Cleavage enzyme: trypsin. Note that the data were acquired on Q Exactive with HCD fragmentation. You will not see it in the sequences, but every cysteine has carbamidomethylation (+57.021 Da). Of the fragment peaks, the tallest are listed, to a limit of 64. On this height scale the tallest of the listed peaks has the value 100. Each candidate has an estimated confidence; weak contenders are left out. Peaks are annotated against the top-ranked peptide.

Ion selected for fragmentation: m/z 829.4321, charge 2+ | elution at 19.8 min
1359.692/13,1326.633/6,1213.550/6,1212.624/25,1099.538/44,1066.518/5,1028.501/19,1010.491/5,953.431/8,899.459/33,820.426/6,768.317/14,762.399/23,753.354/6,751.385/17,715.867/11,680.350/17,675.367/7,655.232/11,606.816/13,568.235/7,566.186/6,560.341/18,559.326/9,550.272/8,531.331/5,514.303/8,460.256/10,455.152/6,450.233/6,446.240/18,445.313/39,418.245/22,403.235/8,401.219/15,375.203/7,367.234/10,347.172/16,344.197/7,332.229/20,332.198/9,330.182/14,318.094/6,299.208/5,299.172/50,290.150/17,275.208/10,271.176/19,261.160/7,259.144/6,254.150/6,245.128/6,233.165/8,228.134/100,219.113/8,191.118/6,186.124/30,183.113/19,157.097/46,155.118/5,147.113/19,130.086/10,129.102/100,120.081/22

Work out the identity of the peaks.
[(120.08, "Imm-F"), (129.10, "a2"), (130.09, "y1-NH3"), (147.11, "y1"), (157.10, "b2"), (186.12, "int. GK"), (191.12, "int. AF-CO"), (219.11, "int. AF"), (228.13, "b3"), (233.17, "int. FL-CO"), (261.16, "int. FL"), (271.18, "a4"), (275.21, "y2"), (290.15, "int. AAF"), (299.17, "b4"), (299.21, "int. LGK"), (318.09, "int. SDD"), (332.20, "int. AFL"), (332.23, "y3"), (403.24, "int. AAFL"), (418.25, "a5"), (445.31, "y4"), (446.24, "b5"), (450.23, "y8²⁺"), (455.15, "int. HSDD"), (531.33, "a6"), (550.27, "y10²⁺"), (559.33, "b6"), (560.34, "y5"), (606.82, "y11²⁺"), (675.37, "y6"), (680.35, "y12²⁺"), (715.87, "y13²⁺"), (751.39, "y14²⁺"), (762.40, "y7"), (820.43, "parent-H2O²⁺"), (899.46, "y8"), (1010.49, "y9-H2O"), (1028.50, "y9"), (1099.54, "y10"), (1212.62, "y11"), (1213.55, "b12"), (1326.63, "b13"), (1359.69, "y12")]

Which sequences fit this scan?
GVAAFLAEHSDDLGKK
Match probability: 99%